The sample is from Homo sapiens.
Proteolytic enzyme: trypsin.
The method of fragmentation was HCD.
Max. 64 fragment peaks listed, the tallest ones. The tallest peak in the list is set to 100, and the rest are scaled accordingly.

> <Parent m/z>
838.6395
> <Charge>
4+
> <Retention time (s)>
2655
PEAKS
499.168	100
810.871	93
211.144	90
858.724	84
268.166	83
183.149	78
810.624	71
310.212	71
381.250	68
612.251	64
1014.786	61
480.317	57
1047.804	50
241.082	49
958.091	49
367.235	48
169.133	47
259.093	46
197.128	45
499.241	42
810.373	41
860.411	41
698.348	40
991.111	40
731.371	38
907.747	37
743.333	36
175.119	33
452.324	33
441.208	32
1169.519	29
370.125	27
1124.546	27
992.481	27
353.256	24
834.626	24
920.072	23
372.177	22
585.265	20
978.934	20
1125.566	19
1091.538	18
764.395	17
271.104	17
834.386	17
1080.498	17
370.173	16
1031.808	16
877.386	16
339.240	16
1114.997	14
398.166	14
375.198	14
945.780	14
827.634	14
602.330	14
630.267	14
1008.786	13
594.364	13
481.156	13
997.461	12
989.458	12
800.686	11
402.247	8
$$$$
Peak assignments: 175.12 -> y1 +R; 375.20 -> y3 +AE; 602.33 -> y5 +NL; 731.37 -> y6 +E; 860.41 -> y7 +E; 997.46 -> y8 +H; 499.24 -> y8²⁺; 1169.52 -> y10 +GD; 585.27 -> y10²⁺; 698.35 -> y12²⁺ +LL; 743.33 -> y19³⁺; 800.69 -> y21³⁺ +GN(+0.98); 920.07 -> y24³⁺ +EQT; 958.09 -> y25³⁺ +N; 991.11 -> y26³⁺ +V; 1014.79 -> y27³⁺ +A; 1047.80 -> y28³⁺ +V; 810.37 -> y29⁴⁺ +P; 211.14 -> b2 +LP; 310.21 -> b3 +V; 381.25 -> b4 +A; 480.32 -> b5 +V; 594.36 -> b6 +N; 1124.55 -> b11; 978.93 -> b18²⁺; 877.39 -> y15-NH3²⁺; 183.15 -> a2; 353.26 -> a4; 452.32 -> a5; 834.39 -> prec-NH3⁴⁺; 169.13 -> int PV-CO; 197.13 -> int PV; 241.08 -> int EE-H2O; 259.09 -> int EE; 268.17 -> int PVA; 367.24 -> int PVAV; 810.62 -> y29⁴⁺ isotope; 810.87 -> y29⁴⁺ 2nd isotope
Possible identities:
* LPVAVNEQTGN(+0.98)GERDEMDLLGDHEENLAER [moderate]
* LPVAVNEQ(+0.98)TGNGERDEMDLLGDHEENLAER [very weak]
Localization is not certain.
Protein: Protein PAT1 homolog 1 (PATL1, Q86TB9)
Protein's organism: Homo sapiens